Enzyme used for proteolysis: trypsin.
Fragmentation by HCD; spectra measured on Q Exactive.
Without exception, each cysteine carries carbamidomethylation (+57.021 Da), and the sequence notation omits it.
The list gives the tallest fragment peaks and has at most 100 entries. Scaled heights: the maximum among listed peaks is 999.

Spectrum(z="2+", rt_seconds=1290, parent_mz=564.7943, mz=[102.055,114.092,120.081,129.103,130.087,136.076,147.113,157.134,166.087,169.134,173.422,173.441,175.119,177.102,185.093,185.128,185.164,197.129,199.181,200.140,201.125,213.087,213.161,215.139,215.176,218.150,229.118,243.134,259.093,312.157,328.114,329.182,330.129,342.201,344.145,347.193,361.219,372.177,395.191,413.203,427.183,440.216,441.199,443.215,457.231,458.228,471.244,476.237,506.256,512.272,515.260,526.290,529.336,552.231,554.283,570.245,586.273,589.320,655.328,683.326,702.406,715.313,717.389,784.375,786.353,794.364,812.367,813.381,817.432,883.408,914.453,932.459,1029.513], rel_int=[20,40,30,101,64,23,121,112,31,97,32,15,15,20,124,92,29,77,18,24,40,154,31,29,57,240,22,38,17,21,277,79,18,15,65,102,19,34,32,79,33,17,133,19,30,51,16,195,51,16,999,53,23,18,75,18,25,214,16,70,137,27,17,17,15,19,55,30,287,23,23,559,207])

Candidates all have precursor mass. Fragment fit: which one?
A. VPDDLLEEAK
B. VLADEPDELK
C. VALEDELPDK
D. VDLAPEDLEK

Answer: A
How many b and y ions match? 13 for A, 4 for B, 3 for C and 3 for D.

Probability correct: 99%
Interpreted peaks: y1 (147.113); y2 (218.150); y3 (347.193); y4 (476.237); y5 (589.320); y6 (702.406); y7 (817.432); y8 (932.459); y9 (1029.513); y9++ (515.260); b2 (197.129); b3 (312.157); b4 (427.183); y1-H2O (129.103); y1-NH3 (130.087); y2-H2O (200.140); y2-NH3 (201.125); y3-H2O (329.182); y4-H2O (458.228); y8-H2O (914.453); y9-H2O++ (506.256); a2 (169.134); int(PD-CO) (185.093); int(PD) (213.087); int(LE-CO) (215.139); int(DL) (229.118); int(LE) (243.134); int(EE) (259.093); int(PDD) (328.114); int(EEA) (330.129); int(DLL) (342.201); int(DDL) (344.145); int(LEE) (372.177); int(PDDL) (441.199); int(LEEA) (443.215); int(DDLL) (457.231); int(DLLE) (471.244); int(PDDLL) (554.283); int(PDDLLE) (683.326); imm. E (102.055)